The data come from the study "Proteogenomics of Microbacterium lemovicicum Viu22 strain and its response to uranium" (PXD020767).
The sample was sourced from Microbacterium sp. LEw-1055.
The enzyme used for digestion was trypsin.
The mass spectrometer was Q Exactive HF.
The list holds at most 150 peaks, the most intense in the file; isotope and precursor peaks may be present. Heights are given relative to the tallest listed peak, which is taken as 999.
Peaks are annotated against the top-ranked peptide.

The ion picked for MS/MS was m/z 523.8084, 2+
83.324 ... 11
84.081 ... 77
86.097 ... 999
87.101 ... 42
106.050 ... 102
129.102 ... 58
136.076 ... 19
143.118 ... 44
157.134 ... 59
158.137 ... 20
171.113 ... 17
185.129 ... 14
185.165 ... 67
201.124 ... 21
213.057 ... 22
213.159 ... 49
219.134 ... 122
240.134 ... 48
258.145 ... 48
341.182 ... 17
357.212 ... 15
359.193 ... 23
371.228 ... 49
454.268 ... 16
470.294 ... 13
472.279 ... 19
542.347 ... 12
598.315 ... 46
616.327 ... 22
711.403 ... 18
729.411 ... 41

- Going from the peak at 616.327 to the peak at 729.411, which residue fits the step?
  The spacing of 113.084 matches leucine or isoleucine (L/I), whose residue mass is 113.084.

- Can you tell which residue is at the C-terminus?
  That is serine (S).

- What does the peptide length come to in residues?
  It has 10 residues.

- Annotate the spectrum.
  106.050 is y1; 219.134 is y2; 258.145 is b2; 359.193 is b3; 616.327 is b6; 729.411 is b7; 201.124 is y2-H2O; 240.134 is b2-H2O; 341.182 is b3-H2O; 598.315 is b6-H2O; 711.403 is b7-H2O; 143.118 is internal GL-CO; 171.113 is internal GL; 185.165 is internal LV-CO; 213.159 is internal LV; 371.228 is internal SGLL; 84.081 is imm K-NH3; 86.097 is imm L/I; 87.101 is imm L/I iso1

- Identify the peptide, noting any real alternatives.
    EKTSGLLVLS - 99%

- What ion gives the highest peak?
  It is imm L/I at m/z 86.097: the immonium ion of leucine or isoleucine.

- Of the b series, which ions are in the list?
  b2, b3, b6 and b7.

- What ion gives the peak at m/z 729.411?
  The ion observed at m/z 729.411 is b7. It represents the first 7 residues (EKTSGLL), charge 1+.

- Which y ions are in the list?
  y1 and y2.